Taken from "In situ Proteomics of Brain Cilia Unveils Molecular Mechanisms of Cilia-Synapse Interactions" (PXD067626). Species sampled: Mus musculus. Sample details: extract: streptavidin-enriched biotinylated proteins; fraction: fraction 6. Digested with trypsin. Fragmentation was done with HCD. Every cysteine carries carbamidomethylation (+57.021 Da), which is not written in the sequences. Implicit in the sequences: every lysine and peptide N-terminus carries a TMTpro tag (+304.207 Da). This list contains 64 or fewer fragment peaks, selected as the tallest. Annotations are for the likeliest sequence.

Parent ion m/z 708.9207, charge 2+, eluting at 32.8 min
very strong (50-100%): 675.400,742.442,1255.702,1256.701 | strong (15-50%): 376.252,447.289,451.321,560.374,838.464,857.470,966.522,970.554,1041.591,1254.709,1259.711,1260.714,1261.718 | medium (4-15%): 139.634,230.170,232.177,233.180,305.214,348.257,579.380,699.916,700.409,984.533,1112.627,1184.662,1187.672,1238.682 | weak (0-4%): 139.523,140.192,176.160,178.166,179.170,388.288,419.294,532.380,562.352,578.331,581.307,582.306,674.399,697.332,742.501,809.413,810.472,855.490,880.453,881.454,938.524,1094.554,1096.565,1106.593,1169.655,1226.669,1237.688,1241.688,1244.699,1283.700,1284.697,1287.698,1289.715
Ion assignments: tag ion at 305.214; a1 at 348.257; b1 at 376.252; a2 at 419.294; b2 at 447.289; y1 at 451.321; a3 at 532.380; b3 at 560.374; y2-NH3 at 562.352; y2 at 579.380; b4 at 675.400; parent-H2O²⁺ at 699.916; parent-NH3²⁺ at 700.409; y3 at 742.442; a5 at 810.472; b5 at 838.464; y4 at 857.470; a6 at 938.524; b6 at 966.522; y5 at 970.554; y6 at 1041.591
Top candidate: AAIDYQK [99%]
Chemical formula: C52[13C]14H107N11[15N]4O18; Monoisotopic mass: 1415.8270 Da; Error: -0.1 ppm; Share of listed intensity explained: 48%; Backbone bonds with an ion: 6 of 6; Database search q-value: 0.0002; Neutral mass: 1415.827 Da